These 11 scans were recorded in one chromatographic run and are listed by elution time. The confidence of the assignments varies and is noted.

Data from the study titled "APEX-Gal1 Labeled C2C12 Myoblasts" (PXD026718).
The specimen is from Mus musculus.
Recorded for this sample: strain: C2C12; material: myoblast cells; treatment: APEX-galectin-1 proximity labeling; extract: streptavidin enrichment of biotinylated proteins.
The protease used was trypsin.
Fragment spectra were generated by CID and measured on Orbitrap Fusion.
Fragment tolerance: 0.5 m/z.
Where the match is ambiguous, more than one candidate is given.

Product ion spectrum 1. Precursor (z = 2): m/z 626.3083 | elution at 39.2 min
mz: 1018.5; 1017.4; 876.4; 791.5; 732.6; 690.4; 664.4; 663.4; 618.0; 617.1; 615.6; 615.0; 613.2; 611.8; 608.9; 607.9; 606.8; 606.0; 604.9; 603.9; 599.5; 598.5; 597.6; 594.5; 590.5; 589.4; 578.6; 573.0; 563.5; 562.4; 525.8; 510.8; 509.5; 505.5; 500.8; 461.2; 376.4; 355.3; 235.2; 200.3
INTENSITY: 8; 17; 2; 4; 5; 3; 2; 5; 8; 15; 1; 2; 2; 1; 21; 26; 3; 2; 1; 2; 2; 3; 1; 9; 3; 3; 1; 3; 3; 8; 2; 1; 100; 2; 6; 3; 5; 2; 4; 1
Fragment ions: y(1) 376.4 | y(3) 562.4 | y(4) 663.4 | y(5) 791.5 | y(7) 1017.4 | y(7)++ 509.5 | b(2) 235.2 | b(4) 461.2 | b(5) 589.4 | b(6) 690.4 | b(8) 876.4 | prec-H2O++ 617.1 | y(3) isotope 563.5 | y(4) isotope 664.4 | y(7) isotope 1018.5
Sequences that fit:
#1 SM(ox)PEQTGEK(tmt) 99%
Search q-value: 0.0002 | Observed mass: 1250.602 Da

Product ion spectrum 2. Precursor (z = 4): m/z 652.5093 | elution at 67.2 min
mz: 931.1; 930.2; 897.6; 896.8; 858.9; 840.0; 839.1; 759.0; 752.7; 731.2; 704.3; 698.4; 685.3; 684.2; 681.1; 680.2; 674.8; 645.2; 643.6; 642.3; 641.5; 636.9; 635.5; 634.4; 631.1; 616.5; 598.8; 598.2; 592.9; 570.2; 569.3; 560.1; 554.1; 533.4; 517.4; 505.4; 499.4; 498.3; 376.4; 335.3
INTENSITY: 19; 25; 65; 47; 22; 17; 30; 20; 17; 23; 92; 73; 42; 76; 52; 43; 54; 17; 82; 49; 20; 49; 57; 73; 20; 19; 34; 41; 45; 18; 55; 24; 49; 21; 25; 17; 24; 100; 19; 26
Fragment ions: y(2) 335.3 | y(3) 498.3 | y(4) 569.3 | y(5) 684.2 | y(7) 930.2 | y(10)++ 631.1 | y(11)++ 680.2 | b(9)++ 674.8 | b(10)++ 731.2 | y(4) isotope 570.2 | y(5) isotope 685.3 | y(7) isotope 931.1
Sequences that fit:
#1 (tmt)-HC(cam)EC(cam)STDEVNSEDMDAYC(cam)R 99%
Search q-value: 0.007 | Observed mass: 2606.008 Da

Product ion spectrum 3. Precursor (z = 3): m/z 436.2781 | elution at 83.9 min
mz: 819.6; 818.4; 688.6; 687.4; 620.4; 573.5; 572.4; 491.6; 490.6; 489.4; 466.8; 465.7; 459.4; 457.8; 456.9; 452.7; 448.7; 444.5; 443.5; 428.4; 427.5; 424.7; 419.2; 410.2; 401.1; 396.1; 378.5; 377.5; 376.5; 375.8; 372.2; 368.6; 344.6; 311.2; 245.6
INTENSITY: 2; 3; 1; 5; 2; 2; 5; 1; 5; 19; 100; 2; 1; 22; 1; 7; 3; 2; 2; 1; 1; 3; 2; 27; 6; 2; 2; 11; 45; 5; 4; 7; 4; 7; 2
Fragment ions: y(1) 376.5 | y(2) 489.4 | y(5)++ 424.7 | b(3) 572.4 | b(4) 687.4 | b(5) 818.4 | b(5)++ 410.2 | b(6)++ 466.8 | b(6)-NH3++ or b(6)-H2O++ 457.8 | y(1) isotope 377.5 | y(2) isotope 490.6 | b(3) isotope 573.5 | b(4) isotope 688.6 | b(5) isotope 819.6
Sequences that fit:
#1 K(tmt)TLDMIK(tmt) 65%
#2 (tmt)-KTLDMIK(tmt) 5%
Too few site-determining ions to place the modification firmly.
Observed mass: 1305.812 Da

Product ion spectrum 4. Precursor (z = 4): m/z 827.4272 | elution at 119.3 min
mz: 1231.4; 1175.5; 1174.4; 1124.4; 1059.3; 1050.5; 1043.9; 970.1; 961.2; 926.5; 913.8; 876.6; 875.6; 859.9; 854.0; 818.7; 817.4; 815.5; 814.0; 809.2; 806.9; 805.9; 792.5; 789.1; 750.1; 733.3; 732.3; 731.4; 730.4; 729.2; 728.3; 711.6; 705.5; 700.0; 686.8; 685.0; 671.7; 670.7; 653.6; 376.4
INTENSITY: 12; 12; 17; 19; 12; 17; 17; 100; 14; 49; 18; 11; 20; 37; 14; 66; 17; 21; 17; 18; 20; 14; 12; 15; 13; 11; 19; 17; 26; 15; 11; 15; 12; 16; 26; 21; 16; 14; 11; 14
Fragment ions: y(6) 730.4 | y(13)++ 875.6 | y(14)++ 926.5 | y(17)+++ 711.6 | y(18)++ 1124.4 | b(5) 817.4 | b(8) 1174.4 | b(9) 1231.4 | b(10)++ 685.0 | b(19)+++ 859.9 | b(4)-H2O or b(11)++ 728.3 | b(8) isotope 1175.5
Sequences that fit:
#1 (tmt)-DC(cam)LQALEDGHSTSSIYLVK(tmt)PENTNR picked at isotope +1 70%
#2 (tmt)-DC(cam)LQALEDGHSTSSIYLVK(tmt)PENTN(deam)R 10%
#3 (tmt)-DC(cam)LQALEDGHSTSSIYLVK(tmt)PEN(deam)TNR 10%
The extra dalton could be deamidation or an isotope peak.
Observed mass: 3305.680 Da (M+1 peak)

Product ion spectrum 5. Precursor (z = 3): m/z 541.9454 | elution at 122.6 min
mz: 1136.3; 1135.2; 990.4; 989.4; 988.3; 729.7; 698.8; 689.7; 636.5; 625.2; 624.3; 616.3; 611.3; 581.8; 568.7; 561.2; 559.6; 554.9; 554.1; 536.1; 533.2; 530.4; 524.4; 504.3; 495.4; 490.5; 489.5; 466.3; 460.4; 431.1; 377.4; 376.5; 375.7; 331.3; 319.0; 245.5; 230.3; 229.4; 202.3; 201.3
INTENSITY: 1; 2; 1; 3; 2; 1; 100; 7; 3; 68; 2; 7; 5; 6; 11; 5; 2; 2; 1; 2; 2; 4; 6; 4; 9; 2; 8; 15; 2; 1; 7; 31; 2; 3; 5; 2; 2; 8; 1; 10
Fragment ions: y(1) 376.5 | y(2) 489.5 | y(2)++ 245.5 | y(3) 636.5 | y(3)++ 319.0 | y(8)++ 581.8 | y(10)++ 698.8 | y(10)+++ 466.3 | b(2) 229.4 | b(10)++ 568.7 | y(10)-H2O++ 689.7 | b(10)-H2O++ 559.6 | a(2) 201.3 | y(9)++ or b(11)++ 625.2 | y(1) isotope 377.4 | y(2) isotope 490.5
Sequences that fit:
#1 DLFSDGHSEFLK(tmt) 99%
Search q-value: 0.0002 | Observed mass: 1622.814 Da

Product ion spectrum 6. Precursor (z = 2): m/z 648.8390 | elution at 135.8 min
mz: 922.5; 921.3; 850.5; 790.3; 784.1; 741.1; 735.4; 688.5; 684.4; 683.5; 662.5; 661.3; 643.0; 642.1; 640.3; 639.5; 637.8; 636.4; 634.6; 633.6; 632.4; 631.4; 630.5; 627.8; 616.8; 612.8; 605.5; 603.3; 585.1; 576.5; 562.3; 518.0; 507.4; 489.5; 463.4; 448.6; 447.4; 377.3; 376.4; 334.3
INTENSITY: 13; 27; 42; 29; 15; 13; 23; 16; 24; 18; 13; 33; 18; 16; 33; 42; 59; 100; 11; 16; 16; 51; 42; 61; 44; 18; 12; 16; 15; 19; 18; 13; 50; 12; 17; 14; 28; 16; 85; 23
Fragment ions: y(1) 376.4 | y(2) 507.4 | y(3) 636.4 | y(4) 735.4 | y(5) 850.5 | y(7)++ 518.0 | b(3) 334.3 | b(5) 562.3 | b(6) 661.3 | b(7) 790.3 | b(8) 921.3 | prec-H2O++ 639.5 | y(1) isotope 377.3 | b(6) isotope 662.5 | b(8) isotope 922.5
Sequences that fit:
#1 DFALDVEMK(tmt) 99%
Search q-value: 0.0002 | Observed mass: 1295.663 Da

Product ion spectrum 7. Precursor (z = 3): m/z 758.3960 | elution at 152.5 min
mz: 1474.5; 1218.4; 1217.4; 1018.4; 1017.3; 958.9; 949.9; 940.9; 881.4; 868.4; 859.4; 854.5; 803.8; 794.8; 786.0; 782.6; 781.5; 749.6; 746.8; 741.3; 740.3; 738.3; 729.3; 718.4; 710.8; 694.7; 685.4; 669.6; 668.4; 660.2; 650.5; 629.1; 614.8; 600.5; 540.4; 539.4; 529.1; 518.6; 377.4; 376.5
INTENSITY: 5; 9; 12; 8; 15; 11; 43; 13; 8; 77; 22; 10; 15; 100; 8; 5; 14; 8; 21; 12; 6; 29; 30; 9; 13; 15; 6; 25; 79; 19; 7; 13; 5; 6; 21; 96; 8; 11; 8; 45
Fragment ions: y(1) 376.5 | y(2) 539.4 | y(3) 668.4 | y(4) 781.5 | y(5) 868.4 | y(7)++ 529.1 | y(9)++ 629.1 | y(10)++ 710.8 | y(13)++ 881.4 | y(15)++ 958.9 | b(7) 741.3 | b(8) 854.5 | b(9) 1017.3 | b(11) 1217.4 | b(12)++ 660.2 | b(14)++ 746.8 | b(15)++ 803.8 | b(17)++ 949.9 | y(3)-H2O 650.5 | b(11)-H2O++ 600.5 | b(15)-H2O++ 794.8 | b(16)-H2O++ or b(16)-NH3++ 859.4 | y(1) isotope 377.4 | y(2) isotope 540.4 | y(4) isotope 782.6 | b(9) isotope 1018.4 | b(11) isotope 1218.4
Sequences that fit:
#1 EIDPGTQLYTVTSSLEYK(tmt) 99%
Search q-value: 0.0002 | Observed mass: 2272.166 Da

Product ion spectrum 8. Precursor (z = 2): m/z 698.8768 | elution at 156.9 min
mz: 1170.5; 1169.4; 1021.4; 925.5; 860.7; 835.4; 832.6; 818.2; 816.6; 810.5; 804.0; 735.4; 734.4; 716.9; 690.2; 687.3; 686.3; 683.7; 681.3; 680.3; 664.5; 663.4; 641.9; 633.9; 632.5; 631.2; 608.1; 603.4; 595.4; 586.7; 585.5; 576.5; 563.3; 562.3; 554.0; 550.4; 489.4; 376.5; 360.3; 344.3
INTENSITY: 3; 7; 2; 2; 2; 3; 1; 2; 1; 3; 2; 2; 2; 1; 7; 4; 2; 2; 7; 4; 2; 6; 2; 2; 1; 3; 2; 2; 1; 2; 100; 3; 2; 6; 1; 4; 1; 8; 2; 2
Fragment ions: y(1) 376.5 | y(2) 562.3 | y(3) 663.4 | y(4) 810.5 | y(5) 925.5 | y(7)++ 585.5 | y(8)++ 641.9 | b(6) 734.4 | b(7) 835.4 | b(8) 1021.4 | y(2) isotope 563.3 | y(3) isotope 664.5
Sequences that fit:
#1 NLPFDFTWK(tmt) 99%
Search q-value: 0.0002 | Observed mass: 1395.739 Da

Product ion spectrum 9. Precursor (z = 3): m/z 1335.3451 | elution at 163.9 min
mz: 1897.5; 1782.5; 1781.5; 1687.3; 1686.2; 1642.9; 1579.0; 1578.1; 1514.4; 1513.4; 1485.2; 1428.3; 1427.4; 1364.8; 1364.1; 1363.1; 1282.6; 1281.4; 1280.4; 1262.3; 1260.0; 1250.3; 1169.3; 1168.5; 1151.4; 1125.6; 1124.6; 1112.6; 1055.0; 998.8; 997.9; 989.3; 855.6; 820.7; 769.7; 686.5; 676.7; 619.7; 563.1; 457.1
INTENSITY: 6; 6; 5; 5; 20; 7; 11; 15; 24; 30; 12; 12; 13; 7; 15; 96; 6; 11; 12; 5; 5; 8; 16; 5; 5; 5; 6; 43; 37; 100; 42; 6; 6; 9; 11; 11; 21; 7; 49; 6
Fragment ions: y(4) 686.5 | y(6)++ 457.1 | y(8)++ 563.1 | y(9)++ 619.7 | y(10)++ 676.7 | y(12)++ 769.7 | y(14)++ 855.6 | y(17)++ 997.9 | y(18)++ 1055.0 | y(19)++ 1112.6 | y(21)++ 1250.3 | y(23)++ 1363.1 | y(24)++ 1427.4 | y(25)++ 1485.2 | y(26)++ 1513.4 | y(27)++ 1578.1 | y(29)++ 1686.2 | b(10) 1151.4 | b(11) 1280.4 | y(17)-H2O++ 989.3 | b(11)-H2O 1262.3 | b(11) isotope 1281.4
Sequences that fit:
#1 VEYELSEEGDEPQYLDLPSTATSVNIPDLLPGRK(tmt) 99%
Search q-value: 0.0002 | Observed mass: 4003.013 Da

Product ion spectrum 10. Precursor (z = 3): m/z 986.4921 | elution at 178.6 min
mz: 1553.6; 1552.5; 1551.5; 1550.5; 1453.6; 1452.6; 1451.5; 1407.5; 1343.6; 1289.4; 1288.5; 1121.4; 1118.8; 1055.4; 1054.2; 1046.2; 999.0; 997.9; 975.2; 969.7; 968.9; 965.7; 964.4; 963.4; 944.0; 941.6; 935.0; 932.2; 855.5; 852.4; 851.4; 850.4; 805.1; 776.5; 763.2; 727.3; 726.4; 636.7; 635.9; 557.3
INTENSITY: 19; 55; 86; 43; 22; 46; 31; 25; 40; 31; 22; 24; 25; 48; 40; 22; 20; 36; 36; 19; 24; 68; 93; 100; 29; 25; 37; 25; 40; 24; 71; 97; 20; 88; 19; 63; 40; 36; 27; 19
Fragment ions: y(6) 763.2 | y(7) 850.4 | y(8) 963.4 | b(4) 726.4 | b(9) 1289.4 | b(10) 1452.6 | b(11) 1551.5 | b(12)++ 805.1 | b(16)++ 997.9 | b(17)++ 1054.2 | b(22)++ 1343.6 | y(18)-H2O++ 968.9 | b(15)-H2O++ 932.2 | b(13)++ or b(5) 855.5 | b(10) isotope 1453.6 | b(11) isotope 1552.5
Sequences that fit:
#1 (tmt)-FYDAQ(deam)FSSLYVGTNGIISTQDFPR picked at isotope +1 60%
#2 (tmt)-FYDAQFSSLYVGTN(deam)GIISTQDFPR picked at isotope +1 5%
Observed mass: 2956.454 Da (M+1 peak)

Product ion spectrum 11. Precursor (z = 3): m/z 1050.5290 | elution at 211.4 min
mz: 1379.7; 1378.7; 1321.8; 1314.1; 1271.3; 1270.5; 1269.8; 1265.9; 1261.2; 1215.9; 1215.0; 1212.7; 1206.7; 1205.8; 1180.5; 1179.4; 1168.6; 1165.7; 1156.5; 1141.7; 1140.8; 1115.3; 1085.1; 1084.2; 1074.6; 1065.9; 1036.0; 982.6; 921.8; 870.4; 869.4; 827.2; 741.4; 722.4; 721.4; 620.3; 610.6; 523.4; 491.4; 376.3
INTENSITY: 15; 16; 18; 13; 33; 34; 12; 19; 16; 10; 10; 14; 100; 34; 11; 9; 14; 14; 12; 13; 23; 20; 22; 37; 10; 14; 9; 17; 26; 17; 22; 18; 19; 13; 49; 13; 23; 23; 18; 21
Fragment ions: y(1) 376.3 | y(2) 523.4 | y(4) 741.4 | y(5) 869.4 | y(6) 982.6 | y(7) 1168.6 | b(13)++ 827.2 | b(17)++ 1084.2 | b(18)++ 1140.8 | b(20)++ 1270.5 | b(21)++ 1314.1 | b(20)-H2O++ 1261.2
Sequences that fit:
#1 (tmt)-IDSDSDGFLTENELSQWIQMSFK(tmt) picked at isotope +1 85%
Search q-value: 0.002 | Observed mass: 3148.565 Da (M+1 peak)